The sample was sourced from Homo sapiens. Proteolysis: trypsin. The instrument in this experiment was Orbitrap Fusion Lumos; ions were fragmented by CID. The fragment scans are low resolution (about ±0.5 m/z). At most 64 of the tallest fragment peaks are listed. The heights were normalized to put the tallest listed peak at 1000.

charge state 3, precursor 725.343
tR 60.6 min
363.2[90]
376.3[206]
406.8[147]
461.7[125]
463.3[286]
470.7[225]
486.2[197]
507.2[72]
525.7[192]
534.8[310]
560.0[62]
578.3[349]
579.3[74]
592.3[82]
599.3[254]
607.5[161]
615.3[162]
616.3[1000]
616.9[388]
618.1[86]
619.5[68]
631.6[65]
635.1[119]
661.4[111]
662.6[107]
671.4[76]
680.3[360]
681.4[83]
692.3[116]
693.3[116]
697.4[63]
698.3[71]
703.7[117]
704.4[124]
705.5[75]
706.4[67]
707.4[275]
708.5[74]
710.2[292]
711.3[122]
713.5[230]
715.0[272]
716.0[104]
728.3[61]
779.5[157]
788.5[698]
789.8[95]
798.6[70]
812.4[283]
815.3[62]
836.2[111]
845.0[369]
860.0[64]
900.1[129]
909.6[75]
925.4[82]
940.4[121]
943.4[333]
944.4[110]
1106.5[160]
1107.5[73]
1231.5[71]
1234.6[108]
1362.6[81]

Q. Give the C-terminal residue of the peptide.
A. Lysine (K)

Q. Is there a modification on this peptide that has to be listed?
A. Yes. The peptide carries the following: oxidation on M13 and a TMT 6/10/11-plex tag on K16.

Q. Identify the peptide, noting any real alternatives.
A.
  INEELESQYQQSM[Oxidation]DSK[TMT6plex] (0.99)

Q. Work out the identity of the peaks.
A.
  616.3 y8++
  788.5 y11++
  845.0 y12++
  680.3 y9++
  578.3 y3
  943.4 b8
  534.8 y7++
  463.3 y2
  812.4 y5
  707.4 y4-H2O
  715.0 y10-H2O++
  599.3 b5
  470.7 y6++
  376.3 y1
  486.2 b4
  607.5 y8-H2O++
  1106.5 b9
  779.5 y11-H2O++
  406.8 y5++
  900.1 b15++
  940.4 y6
  944.4 b8 iso1
  1234.6 b10
  789.8 b13-H2O++
  363.2 y4++
  925.4 b8-H2O
  1362.6 b11
  671.4 y9-H2O++
  909.6 y13++
  579.3 y3 iso1
  708.5 y4-H2O iso1
  1107.5 b9 iso1
  1231.5 y8
  815.3 b7
  728.3 b6

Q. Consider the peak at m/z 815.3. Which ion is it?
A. m/z 815.3 = b7; the first 7 residues (INEELES), charge 1+.

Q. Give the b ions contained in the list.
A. b4, b5, b6, b7, b8, b9, b10, b11 and b15.